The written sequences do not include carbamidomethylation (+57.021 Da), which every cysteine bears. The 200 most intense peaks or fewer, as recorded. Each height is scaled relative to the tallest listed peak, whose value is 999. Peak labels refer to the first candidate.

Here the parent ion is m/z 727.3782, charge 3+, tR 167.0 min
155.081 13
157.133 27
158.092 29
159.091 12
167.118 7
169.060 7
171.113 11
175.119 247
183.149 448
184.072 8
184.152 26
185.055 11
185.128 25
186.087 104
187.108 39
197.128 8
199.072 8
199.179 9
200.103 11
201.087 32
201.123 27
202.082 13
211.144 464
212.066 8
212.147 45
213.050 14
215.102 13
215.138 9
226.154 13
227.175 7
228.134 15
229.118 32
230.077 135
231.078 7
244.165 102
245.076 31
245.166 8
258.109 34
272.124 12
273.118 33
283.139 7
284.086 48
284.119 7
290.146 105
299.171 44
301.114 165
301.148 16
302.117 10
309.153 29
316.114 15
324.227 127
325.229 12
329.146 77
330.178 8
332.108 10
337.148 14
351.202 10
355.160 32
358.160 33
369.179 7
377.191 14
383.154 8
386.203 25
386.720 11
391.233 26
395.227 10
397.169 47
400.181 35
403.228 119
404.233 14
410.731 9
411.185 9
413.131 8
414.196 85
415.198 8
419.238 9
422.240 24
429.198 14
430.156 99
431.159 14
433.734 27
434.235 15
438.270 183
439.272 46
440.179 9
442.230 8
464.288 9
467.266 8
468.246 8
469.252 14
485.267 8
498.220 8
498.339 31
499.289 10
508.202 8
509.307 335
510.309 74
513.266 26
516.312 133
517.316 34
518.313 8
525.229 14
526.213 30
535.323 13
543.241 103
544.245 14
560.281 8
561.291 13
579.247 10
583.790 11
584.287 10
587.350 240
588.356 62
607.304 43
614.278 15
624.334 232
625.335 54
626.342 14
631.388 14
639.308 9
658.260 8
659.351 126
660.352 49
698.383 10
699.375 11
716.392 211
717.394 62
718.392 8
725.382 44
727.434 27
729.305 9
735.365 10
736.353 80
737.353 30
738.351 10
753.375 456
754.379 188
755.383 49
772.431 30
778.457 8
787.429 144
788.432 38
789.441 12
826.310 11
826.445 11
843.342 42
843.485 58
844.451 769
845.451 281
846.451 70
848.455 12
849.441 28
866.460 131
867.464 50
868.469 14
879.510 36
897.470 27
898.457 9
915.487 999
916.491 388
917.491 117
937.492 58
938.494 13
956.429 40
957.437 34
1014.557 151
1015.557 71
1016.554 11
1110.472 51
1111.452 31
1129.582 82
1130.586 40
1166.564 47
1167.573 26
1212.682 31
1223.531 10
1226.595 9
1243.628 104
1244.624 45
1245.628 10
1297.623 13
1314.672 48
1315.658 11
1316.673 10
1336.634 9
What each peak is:
int(LA-CO) 157.133
y1-NH3 158.092
int(VA) 171.113
y1 175.119
a2 183.149
a2 M+1 184.152
int(LA) 185.128
int(NA) 186.087
int(DV-CO) 187.108
int(LI-CO) 199.179
int(AGA) 200.103
int(AE) 201.087
int(LD-CO) 201.123
int(ND-CO) 202.082
b2 211.144
b2 M+1 212.147
int(DV) 215.102
int(LI) 227.175
int(IN) 228.134
int(LD) 229.118
int(ND) 230.077
int(ND) M+1 231.078
int(DE) 245.076
int(GAE) 258.109
int(AEA) 272.124
y2-NH3 273.118
y2 290.146
int(INA) 299.171
int(NAD) 301.114
int(NAD) M+1 302.117
int(ADE) 316.114
b3 324.227
b3 M+1 325.229
int(NDV) 329.146
int(DEL) 358.160
y3-NH3 386.203
int(ANDV) 400.181
y3 403.228
y3 M+1 404.233
int(INAD) 414.196
int(INAD) M+1 415.198
int(ADEL) 429.198
int(NADE) 430.156
int(NADE) M+1 431.159
b4 438.270
b4 M+1 439.272
y4-NH3 499.289
b5 509.307
b5 M+1 510.309
y4 516.312
y4 M+1 517.316
y5 587.350
y5 M+1 588.356
b6-NH3 607.304
b6 624.334
b6 M+1 625.335
b6 M+2 626.342
y6-H2O 698.383
y6 716.392
y6 M+1 717.394
y6 M+2 718.392
a7 725.382
b7-H2O 735.365
b7-NH3 736.353
b7-NH3 M+1 737.353
b7-NH3 M+2 738.351
b7 753.375
b7 M+1 754.379
b7 M+2 755.383
y7 787.429
y7 M+1 788.432
y7 M+2 789.441
y8-H2O 826.445
y8 844.451
y8 M+1 845.451
y8 M+2 846.451
b8-H2O 848.455
b8-NH3 849.441
b8 866.460
b8 M+1 867.464
b8 M+2 868.469
y9-H2O 897.470
y9-NH3 898.457
y9 915.487
y9 M+1 916.491
y9 M+2 917.491
b9 937.492
b9 M+1 938.494
y10 1014.557
y10 M+1 1015.557
y10 M+2 1016.554
y11 1129.582
y11 M+1 1130.586
b11 1166.564
b11 M+1 1167.573
y12-NH3 1226.595
y12 1243.628
y12 M+1 1244.624
y12 M+2 1245.628
y13 1314.672
Candidate: (+26)-ALINADELANDVAGAEALLDR (confidence 0.85)
Monoisotopic mass: 2179.1121 Da | Precursor mass error: +0.3 ppm | Explained intensity: 85% | Bonds covered: 19 of 20 | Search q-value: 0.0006 | Protein: Spectrin alpha chain, non-erythrocytic 1 (Sptan1, P16546) | Location: 382-402 | Order not fixed by the main ion series: A1-L2

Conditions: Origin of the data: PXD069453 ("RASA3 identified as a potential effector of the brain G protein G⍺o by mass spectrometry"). The sample analysed here came from Mus musculus. Recorded for this sample: material: whole brain lysate immunoprecipitate; treatment: anti-Gαo IP, GTPγS; dose: 100 µM nucleotide; extract: gel plug in-gel tryptic digest. Proteolytic enzyme: trypsin. Instrument: Q Exactive Plus.